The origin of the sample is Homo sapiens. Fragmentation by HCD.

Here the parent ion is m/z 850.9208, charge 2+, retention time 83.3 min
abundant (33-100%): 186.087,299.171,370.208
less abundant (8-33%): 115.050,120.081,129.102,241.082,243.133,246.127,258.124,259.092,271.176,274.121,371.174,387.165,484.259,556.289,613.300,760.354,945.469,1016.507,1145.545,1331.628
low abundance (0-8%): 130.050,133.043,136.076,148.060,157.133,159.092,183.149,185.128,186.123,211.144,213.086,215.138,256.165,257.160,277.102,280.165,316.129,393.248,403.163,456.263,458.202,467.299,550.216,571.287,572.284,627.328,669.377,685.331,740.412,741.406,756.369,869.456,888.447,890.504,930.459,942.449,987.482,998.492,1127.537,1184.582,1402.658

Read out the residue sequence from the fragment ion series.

Precursor m/z 850.9208 at 2+ works out to 1699.827 Da neutral mass.

y-ion ladder, read starting at the C-terminus, from H2O plus a proton (19.018):
y1 148.060: +129.042 = E
y2 277.102: +129.042 = E
y4 550.216: +273.114 = possibly C(+57.02) + L/I, or S + W (order not shown)
y6 760.354: +210.138 = possibly L/I + P (order not shown)
y7 888.447: +128.093 = K
y8 945.469: +57.022 = G
y9 1016.507: +71.038 = A
y10 1145.545: +129.038 = E
y11 1331.628: +186.083 = W
y12 1402.658: +71.030 = A
Subtracting the last y ion from MH+: 298.18 = unidentified residues

b ladder, read from the N-terminal end, beginning with a proton (1.007):
b(n) 115.050: +114.043 = a gap consistent with N, or G + G
b(n) 186.087: +71.037 = A
b(n) 299.171: +113.084 = L/I
b(n) 370.208: +71.037 = A
b(n) 556.289: +186.081 = W
b(n) 685.331: +129.042 = E
b(n) 756.369: +71.038 = A

These steps get as far as (114.043 Da)ALAWEAGK(210.138 Da)(273.114 Da)EE, leaving the gaps open. Each L may be isoleucine.

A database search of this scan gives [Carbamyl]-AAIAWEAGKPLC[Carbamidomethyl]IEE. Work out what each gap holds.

Gap 114.043 -> [Carbamyl]-A (114.043)
Gap 210.138 -> PL (210.137)
Gap 273.114 -> C[Carbamidomethyl]I (273.115)
Peptide mass: 1699.824 Da (calculated).

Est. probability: 99%
Interpreted peaks: {"b3": 299.17, "b4": 370.21, "b2": 186.09, "y2-18": 259.09, "a3": 271.18, "y6": 760.35, "int(PLC[Carbamidomethyl])": 371.17, "y9": 1016.51, "int(PLC[Carbamidomethyl]I)": 484.26, "b5": 556.29, "y8": 945.47, "int(AWE)": 387.17, "b1": 115.05, "y11": 1331.63, "int(AW)": 258.12, "int(PLC[Carbamidomethyl]IE)": 613.30, "int(LC[Carbamidomethyl]-28)": 246.13, "y10": 1145.55, "int(IE)": 243.13, "int(LC[Carbamidomethyl])": 274.12, "b6": 685.33, "Imm-W": 159.09, "y7": 888.45, "int(AGK)": 257.16, "y12": 1402.66, "int(C[Carbamidomethyl]IE)": 403.16, "int(WE)": 316.13, "y2": 277.10, "int(PL)": 211.14, "int(GK)": 186.12, "b7": 756.37, "int(IE-28)": 215.14, "y4": 550.22, "int(AIA)": 256.17, "y10-18": 1127.54, "int(PL-28)": 183.15, "int(AWEA)": 458.20, "y1": 148.06, "int(AI-28)": 157.13, "int(AI)": 185.13, "Imm-C(cam)": 133.04, "y9-18": 998.49, "y1-18": 130.05}